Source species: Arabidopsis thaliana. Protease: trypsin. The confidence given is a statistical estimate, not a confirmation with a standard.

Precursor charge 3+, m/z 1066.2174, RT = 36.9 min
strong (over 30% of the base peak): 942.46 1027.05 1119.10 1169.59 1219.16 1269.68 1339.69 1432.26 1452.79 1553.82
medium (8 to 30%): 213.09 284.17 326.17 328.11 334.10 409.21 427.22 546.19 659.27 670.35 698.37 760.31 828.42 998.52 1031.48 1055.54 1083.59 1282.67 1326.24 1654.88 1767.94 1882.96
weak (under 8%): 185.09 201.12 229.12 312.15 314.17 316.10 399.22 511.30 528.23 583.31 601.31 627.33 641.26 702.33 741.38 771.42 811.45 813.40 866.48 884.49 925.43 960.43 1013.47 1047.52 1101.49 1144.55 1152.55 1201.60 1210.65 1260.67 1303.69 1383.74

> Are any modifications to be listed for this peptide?
No reportable modification.

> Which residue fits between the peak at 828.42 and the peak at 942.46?
Gap of 114.04 observed, consistent with residue mass 114.04 for asparagine (N).

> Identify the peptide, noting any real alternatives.
1) MSDPDLTSLALGIDLTTLGLNLNSTENLHK 0.99

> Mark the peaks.
internal DP-28 185.09, internal SL 201.12, internal DP 213.09, internal DL 229.12, y2 284.17, y5-17(2+) 312.15, b3-18 316.10, internal PDL 326.17, internal DPD 328.11, b3 334.10, internal LGID 399.22, y4 511.30, b5 546.19, internal PDLTSL 627.33, b6-18 641.26, b6 659.27, y12(2+) 670.35, y6 741.38, b7 760.31, y7 828.42, y8-17 925.43, y8 942.46, b9 960.43, b10-18 1013.47, y19(2+) 1027.05, b10 1031.48, y9 1055.54, y20(2+) 1083.59, y21(2+) 1119.10, b11 1144.55, y10-17 1152.55, y10 1169.59, y23-17(2+) 1210.65, y23(2+) 1219.16, y24-18(2+) 1260.67, y24(2+) 1269.68, y11 1282.67, y25(2+) 1326.24, y12 1339.69, y26(2+) 1383.74, y27(2+) 1432.26, y13 1452.79, y14 1553.82, y15 1654.88, y16 1767.94, y17 1882.96

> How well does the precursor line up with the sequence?
Error in ppm: -0.9 (calculated m/z 1066.2184).